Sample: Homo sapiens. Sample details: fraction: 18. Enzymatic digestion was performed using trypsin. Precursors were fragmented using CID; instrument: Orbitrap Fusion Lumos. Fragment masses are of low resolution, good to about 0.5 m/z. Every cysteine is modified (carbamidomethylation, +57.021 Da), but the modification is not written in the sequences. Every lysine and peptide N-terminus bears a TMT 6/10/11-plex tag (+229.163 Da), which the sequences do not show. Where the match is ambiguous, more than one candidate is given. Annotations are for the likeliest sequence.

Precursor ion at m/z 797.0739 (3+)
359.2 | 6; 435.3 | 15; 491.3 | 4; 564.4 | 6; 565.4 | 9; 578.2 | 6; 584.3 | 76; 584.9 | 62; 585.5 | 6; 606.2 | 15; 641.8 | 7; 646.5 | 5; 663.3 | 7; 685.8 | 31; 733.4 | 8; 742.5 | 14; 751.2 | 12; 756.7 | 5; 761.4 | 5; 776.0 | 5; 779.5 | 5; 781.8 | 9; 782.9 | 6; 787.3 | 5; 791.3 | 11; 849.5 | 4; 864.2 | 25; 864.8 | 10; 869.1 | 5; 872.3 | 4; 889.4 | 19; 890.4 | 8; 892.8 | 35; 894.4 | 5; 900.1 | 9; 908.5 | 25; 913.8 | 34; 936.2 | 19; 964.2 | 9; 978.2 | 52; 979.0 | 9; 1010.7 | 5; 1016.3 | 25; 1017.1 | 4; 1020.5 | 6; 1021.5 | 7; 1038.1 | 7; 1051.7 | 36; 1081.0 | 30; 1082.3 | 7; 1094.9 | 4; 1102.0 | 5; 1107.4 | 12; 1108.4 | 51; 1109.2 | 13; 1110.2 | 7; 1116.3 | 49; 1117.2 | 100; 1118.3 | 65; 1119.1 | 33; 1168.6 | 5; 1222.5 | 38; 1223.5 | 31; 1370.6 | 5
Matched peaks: 435.3 y3; 564.4 y4; 663.3 y5; 584.3 y7²⁺; 641.8 y8²⁺; 751.2 y10²⁺; 892.8 y12²⁺; 936.2 y13²⁺; 1016.3 y14²⁺; 359.2 b1; 606.2 b3; 889.4 b5; 1107.4 b7; 1222.5 b8; 864.2 b10²⁺; 913.8 b11²⁺; 978.2 b12²⁺; 1051.7 b13²⁺; 1108.4 b14²⁺; 491.3 a2; 578.2 a3; 685.8 b9²⁺ or y9²⁺; 791.3 p-H2O³⁺; 890.4 b5 iso1; 1223.5 b8 iso1
ID: ECSPWMSDFKVEFLR
P(correct): 99%
PTMs: only the fixed ones
Molecular formula: C103[13C]8H167N23[15N]2O29S2
Calculated mass: 2388.2012 Da
Explained intensity: 50%
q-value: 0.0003
Precursor neutral mass: 2388.200 Da
Stretches of unproven order: P4-W5, M6-S7, F9-K10